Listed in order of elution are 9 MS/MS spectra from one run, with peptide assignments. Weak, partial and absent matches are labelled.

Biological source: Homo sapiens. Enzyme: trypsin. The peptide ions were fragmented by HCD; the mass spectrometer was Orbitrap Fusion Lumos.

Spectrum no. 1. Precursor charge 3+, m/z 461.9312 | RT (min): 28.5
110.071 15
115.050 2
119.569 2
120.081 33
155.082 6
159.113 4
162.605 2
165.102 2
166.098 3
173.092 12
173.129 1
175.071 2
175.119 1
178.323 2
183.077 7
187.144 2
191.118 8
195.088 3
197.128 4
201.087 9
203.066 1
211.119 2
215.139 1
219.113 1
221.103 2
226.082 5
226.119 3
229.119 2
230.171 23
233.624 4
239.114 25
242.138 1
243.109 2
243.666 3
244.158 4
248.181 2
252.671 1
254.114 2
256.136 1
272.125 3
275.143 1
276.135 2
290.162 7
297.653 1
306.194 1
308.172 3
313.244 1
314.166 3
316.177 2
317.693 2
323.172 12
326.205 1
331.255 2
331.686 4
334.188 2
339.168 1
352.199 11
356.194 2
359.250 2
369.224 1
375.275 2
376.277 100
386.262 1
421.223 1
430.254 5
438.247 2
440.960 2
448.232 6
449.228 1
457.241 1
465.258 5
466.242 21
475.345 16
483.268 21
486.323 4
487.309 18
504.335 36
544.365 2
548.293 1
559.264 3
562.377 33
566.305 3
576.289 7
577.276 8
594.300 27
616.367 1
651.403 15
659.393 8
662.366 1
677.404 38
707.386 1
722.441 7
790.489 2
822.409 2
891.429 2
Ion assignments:
mz,ion
110.071,imm. H
175.071,internal DS-CO
187.144,internal TL-CO
197.128,internal TL-H2O
203.066,internal DS
211.119,a2
215.139,internal TL
221.103,b2-H2O
229.119,internal ID
230.171,tag ion
233.624,b4²⁺
239.114,b2
243.109,internal NQ
297.653,b5²⁺
334.188,b3-H2O
352.199,b3
356.194,internal LNQ
359.250,y1-NH3
376.277,y1
438.247,a4
448.232,b4-H2O
457.241,internal TLNQ
466.242,b4
475.345,y2
544.365,y3-H2O
562.377,y3
566.305,a5
576.289,b5-H2O
577.276,b5-NH3
594.300,b5
659.393,y4-H2O
677.404,y4
707.386,b6
790.489,y5
822.409,b7
891.429,b8-H2O
Candidate: HTLNQIDSVK(tmt)
Probability: 99%
Modifications: a TMT 6/10/11-plex tag on K10
Formula: C57[13C]4H103N16[15N]O19
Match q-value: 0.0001

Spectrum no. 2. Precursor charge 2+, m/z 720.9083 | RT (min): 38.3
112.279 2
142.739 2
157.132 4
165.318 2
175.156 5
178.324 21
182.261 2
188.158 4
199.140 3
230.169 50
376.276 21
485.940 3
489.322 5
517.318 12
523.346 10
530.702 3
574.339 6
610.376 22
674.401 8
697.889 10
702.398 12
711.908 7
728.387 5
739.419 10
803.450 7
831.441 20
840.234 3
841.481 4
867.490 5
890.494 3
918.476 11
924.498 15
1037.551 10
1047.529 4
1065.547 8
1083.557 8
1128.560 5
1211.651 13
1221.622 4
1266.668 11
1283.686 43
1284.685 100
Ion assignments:
mz,ion
230.169,tag ion
376.276,y1
489.322,a2
517.318,b2
523.346,y2
574.339,b3
610.376,y3
674.401,a4
702.398,b4
711.908,prec-H2O²⁺
739.419,y4
803.450,a5
831.441,b5
918.476,b6
924.498,y6
1037.551,a7
1047.529,b7-H2O
1065.547,b7
Candidate: (tmt)-SK(lac)GQESFK(tmt)
Probability: 75%

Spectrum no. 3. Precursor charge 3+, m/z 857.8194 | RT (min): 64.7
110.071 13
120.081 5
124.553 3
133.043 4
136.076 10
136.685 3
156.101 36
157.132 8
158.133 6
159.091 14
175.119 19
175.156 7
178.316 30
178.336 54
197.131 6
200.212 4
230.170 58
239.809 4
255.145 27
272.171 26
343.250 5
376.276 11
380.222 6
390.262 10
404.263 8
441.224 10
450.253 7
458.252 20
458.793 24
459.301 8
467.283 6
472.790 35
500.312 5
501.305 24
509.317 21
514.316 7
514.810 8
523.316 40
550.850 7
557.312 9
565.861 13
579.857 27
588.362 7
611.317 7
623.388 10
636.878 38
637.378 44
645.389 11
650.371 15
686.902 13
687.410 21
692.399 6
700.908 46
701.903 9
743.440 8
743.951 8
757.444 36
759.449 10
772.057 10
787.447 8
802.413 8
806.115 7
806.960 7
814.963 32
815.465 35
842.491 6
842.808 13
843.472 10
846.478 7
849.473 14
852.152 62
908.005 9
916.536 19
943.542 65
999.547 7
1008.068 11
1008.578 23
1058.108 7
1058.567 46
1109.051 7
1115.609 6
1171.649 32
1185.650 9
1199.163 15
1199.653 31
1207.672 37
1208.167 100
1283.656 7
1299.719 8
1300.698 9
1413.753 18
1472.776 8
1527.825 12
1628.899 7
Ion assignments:
mz,ion
110.071,imm. H
136.076,imm. Y
159.091,imm. W
175.119,y1
230.170,tag ion
255.145,y2-NH3
272.171,y2
404.263,b3²⁺
441.224,y3-NH3
450.253,b2
458.252,y3
472.790,b4²⁺
514.316,b5-H2O²⁺
514.810,b5-NH3²⁺
523.316,b5²⁺
557.312,y4
579.857,b6²⁺
636.878,b7²⁺
637.378,b7²⁺ iso1
692.399,b8-NH3²⁺
700.908,b8²⁺
757.444,y5
814.963,b10²⁺
815.465,b10²⁺ iso1
849.473,b11-H2O²⁺
852.152,prec-NH3³⁺
908.005,b12²⁺
943.542,y7
999.547,b13-NH3²⁺
1008.068,b13²⁺
1008.578,b13²⁺ iso1
1058.567,y8
1171.649,y9
1199.163,b16²⁺
1299.719,y10
1413.753,y11
1628.899,b10
Candidate: (tmt)-GYK(tmt)HTLNQIDSVK(lac)VWPR
Probability: 75%

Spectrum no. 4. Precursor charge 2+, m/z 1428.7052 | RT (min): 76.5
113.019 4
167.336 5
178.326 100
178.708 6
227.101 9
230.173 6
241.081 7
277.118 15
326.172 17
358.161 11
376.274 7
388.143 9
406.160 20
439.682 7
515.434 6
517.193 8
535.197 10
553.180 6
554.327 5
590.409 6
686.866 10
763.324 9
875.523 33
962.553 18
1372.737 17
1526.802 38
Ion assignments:
mz,ion
227.101,internal EP
277.118,b2
326.172,internal PEV
358.161,internal EEV
376.274,y1
406.160,b3
590.409,y3
763.324,b6
875.523,y6
962.553,y7
1372.737,y11
1526.802,y13
Candidate: FEEVEEEPEVIPGPPSESPGMLTK(tmt)
Probability: 90%
Modifications: a TMT 6/10/11-plex tag on K24
Formula: C124[13C]4H199N26[15N]O44S
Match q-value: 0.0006

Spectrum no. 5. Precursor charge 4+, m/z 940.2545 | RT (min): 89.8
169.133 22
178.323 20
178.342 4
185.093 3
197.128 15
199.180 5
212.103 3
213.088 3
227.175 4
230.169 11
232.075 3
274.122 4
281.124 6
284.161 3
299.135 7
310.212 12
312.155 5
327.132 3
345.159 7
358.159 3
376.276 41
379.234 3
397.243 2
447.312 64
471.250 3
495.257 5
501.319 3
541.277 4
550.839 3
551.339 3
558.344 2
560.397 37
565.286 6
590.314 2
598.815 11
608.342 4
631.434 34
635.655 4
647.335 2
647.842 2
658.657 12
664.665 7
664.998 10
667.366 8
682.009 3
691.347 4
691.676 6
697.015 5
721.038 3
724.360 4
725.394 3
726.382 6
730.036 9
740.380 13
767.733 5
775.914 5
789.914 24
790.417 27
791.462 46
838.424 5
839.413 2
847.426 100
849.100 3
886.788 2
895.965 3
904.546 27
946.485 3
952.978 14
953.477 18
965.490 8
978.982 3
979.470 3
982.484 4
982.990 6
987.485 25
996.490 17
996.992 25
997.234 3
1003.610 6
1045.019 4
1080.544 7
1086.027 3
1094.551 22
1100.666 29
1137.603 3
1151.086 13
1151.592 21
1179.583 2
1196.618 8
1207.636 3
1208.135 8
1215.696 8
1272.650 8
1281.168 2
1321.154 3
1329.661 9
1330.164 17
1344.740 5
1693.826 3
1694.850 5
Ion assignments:
mz,ion
169.133,internal PV-CO
185.093,internal SP
197.128,internal PV
199.180,internal LL-CO
212.103,internal PN
213.088,internal DP
227.175,internal LL
230.169,tag ion
232.075,internal C(cam)A
274.122,internal LC(cam)
281.124,internal PNS-H2O
284.161,internal SPV
299.135,internal PNS
310.212,internal PVL
312.155,internal VDP
327.132,internal DPN
345.159,internal LC(cam)A
358.159,internal LED
376.276,y1
397.243,internal SPVL
447.312,y2
495.257,internal PNSPV
501.319,b3
541.277,internal PVLC(cam)A
550.839,y8²⁺
551.339,y8²⁺ iso1
558.344,b4
560.397,y3
565.286,b13³⁺
598.815,b9²⁺
608.342,internal PNSPVL
631.434,y4
635.655,b15³⁺
647.335,b10²⁺
647.842,b10²⁺ iso1
664.665,b16³⁺
664.998,b16³⁺ iso1
667.366,internal PVLLED
697.015,b17³⁺
730.036,b18³⁺
740.380,b11²⁺
767.733,b19³⁺
789.914,b12²⁺
790.417,b12²⁺ iso1
791.462,y5
838.424,b13-H2O²⁺
847.426,b13²⁺
886.788,b22³⁺
904.546,y6
952.978,b15²⁺
953.477,b15²⁺ iso1
987.485,b16-H2O²⁺
996.490,b16²⁺
996.992,b16²⁺ iso1
1003.610,y7
1045.019,b17²⁺
1086.027,b18-NH3²⁺
1094.551,b18²⁺
1100.666,y8
1151.086,b19²⁺
1151.592,b19²⁺ iso1
1179.583,b9-NH3
1196.618,b9
1207.636,b20²⁺
1208.135,b20²⁺ iso1
1215.696,y9
1321.154,b22-NH3²⁺
1329.661,b22²⁺
1330.164,b22²⁺ iso1
1344.740,y10
Candidate: (tmt)-SALGSHREEPWVDPNSPVLLEDPVLC(cam)ALAK(tmt)
Probability: 99%
Modifications: a TMT 6/10/11-plex tag on the N-terminus, carbamidomethylation on C26 and a TMT 6/10/11-plex tag on K30
Formula: C162[13C]8H271N41[15N]2O50S
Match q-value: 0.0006

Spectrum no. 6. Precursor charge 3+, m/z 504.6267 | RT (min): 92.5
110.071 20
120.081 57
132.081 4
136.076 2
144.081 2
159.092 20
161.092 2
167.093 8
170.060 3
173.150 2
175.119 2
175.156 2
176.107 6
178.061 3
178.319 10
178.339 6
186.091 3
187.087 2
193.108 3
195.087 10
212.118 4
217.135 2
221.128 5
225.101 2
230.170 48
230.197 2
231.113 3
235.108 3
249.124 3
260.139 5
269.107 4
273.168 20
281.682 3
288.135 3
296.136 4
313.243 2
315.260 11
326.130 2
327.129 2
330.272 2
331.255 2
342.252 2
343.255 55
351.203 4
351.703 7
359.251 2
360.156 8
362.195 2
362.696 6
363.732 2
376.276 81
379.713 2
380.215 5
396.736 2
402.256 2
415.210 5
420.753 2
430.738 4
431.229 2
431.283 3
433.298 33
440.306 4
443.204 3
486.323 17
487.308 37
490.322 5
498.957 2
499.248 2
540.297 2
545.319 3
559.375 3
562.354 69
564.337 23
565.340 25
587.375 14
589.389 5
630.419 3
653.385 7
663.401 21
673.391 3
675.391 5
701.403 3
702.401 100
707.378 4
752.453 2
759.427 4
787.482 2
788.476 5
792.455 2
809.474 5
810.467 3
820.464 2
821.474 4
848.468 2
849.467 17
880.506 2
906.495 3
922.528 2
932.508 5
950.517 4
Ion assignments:
mz,ion
120.081,imm. F
159.092,imm. W
221.128,internal FT-CO
230.170,tag ion
231.113,internal FT-H2O
249.124,internal FT
260.139,internal TW-CO
273.168,y2-NH3²⁺
281.682,y2²⁺
288.135,internal TW
315.260,a1
343.255,b1
359.251,y1-NH3
360.156,internal PFD
376.276,y1
396.736,y4-H2O²⁺
440.306,b2
559.375,a3
562.354,y2
587.375,b3
663.401,y3
702.401,b4
792.455,y4-H2O
810.467,y4
821.474,a5
849.467,b5
922.528,a6
932.508,b6-H2O
950.517,b6
Candidate: (tmt)-LPFDFTWK(tmt)
Probability: 99%
Modifications: a TMT 6/10/11-plex tag on the N-terminus and a TMT 6/10/11-plex tag on K8
Formula: C70[13C]8H112N12[15N]2O16
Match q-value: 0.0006

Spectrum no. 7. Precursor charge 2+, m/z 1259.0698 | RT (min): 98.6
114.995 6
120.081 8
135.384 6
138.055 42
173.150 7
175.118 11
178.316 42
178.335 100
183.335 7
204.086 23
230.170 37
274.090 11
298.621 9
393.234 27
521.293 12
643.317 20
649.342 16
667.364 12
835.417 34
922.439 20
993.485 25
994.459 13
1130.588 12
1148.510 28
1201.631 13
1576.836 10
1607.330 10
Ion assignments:
mz,ion
120.081,imm. F
175.118,y1
230.170,tag ion
393.234,b1
521.293,b2
643.317,y5
649.342,b4
835.417,b6
922.439,b7
993.485,b8
1148.510,y9
Candidate: (tmt)-YQGAADSAPYDWFGDFSSFR selected as M+1
Probability: 90%
Modifications: a TMT 6/10/11-plex tag on the N-terminus
Formula: C114[13C]4H155N26[15N]O35
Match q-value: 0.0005

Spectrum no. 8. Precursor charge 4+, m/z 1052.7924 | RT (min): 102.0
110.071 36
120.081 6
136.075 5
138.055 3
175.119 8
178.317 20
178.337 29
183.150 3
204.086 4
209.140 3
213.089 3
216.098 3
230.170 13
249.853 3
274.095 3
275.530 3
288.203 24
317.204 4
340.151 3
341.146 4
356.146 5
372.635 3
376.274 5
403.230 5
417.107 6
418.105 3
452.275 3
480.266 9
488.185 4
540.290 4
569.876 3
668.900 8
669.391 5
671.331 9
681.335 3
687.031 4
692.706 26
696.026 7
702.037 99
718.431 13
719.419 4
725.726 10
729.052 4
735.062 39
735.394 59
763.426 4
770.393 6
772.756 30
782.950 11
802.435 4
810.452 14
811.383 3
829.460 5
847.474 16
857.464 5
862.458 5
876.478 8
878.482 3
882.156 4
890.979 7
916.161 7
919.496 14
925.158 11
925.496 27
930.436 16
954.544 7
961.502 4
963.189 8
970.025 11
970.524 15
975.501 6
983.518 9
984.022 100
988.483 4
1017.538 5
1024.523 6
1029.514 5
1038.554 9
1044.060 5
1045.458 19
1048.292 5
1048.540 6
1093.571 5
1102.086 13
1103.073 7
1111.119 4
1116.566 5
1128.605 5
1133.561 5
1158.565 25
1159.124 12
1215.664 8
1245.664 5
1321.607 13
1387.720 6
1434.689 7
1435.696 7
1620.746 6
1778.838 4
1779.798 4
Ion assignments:
mz,ion
110.071,imm. H
136.075,imm. Y
175.119,y1
216.098,internal GTG
230.170,tag ion
288.203,y2
317.204,b1
403.230,y3
452.275,a2
480.266,b2
540.290,y4
668.900,b8²⁺
671.331,y5
702.037,b15³⁺
718.431,b9²⁺
735.062,b16³⁺
735.394,b16³⁺ iso1
770.393,y6
772.756,b17³⁺
782.950,b10²⁺
810.452,b18³⁺
829.460,b19³⁺
847.474,b11²⁺
878.482,b6
882.156,b21³⁺
919.496,b13²⁺
925.158,b22³⁺
925.496,b22³⁺ iso1
930.436,y7
975.501,b14-NH3²⁺
984.022,b14²⁺
1045.458,y8
1048.292,prec-NH3⁴⁺
1048.540,prec-NH3⁴⁺ iso1
1093.571,b16-NH3²⁺
1102.086,b16²⁺
1321.607,y10
1434.689,y11
1435.696,y11 iso1
1620.746,y13
1778.838,y15
Candidate: (tmt)-SYPSLTTK(tmt)VEESGEHVILGTGELYLDC(cam)VMHDLR selected as M+1
Probability: 99%
Modifications: a TMT 6/10/11-plex tag on the N-terminus, a TMT 6/10/11-plex tag on K8 and carbamidomethylation on C27
Formula: C179[13C]8H298N44[15N]2O59S2
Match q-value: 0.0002

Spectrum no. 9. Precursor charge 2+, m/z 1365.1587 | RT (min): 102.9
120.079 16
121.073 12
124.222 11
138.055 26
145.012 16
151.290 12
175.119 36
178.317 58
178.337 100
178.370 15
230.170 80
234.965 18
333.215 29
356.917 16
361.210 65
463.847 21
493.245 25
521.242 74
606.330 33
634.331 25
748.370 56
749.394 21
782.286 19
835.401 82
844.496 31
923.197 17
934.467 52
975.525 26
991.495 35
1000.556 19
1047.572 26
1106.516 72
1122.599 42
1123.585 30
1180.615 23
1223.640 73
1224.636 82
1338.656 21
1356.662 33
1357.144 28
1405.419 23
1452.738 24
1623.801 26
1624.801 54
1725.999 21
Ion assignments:
mz,ion
120.079,imm. F
175.119,y1
230.170,tag ion
333.215,a1
361.210,b1
493.245,a2
521.242,b2
606.330,a3
634.331,b3
748.370,b4
835.401,b5
934.467,b6
991.495,b7
1106.516,b8
1122.599,y9
1223.640,y10
1224.636,y10 iso1
1338.656,y11
1623.801,y14
Candidate: (tmt)-MC(cam)INSVGN(deam)GDIDTPFEVSQFLR
Probability: 90%
Modifications: a TMT 6/10/11-plex tag on the N-terminus, carbamidomethylation on C2 and deamidation on N8
Formula: C115[13C]4H186N29[15N]O39S2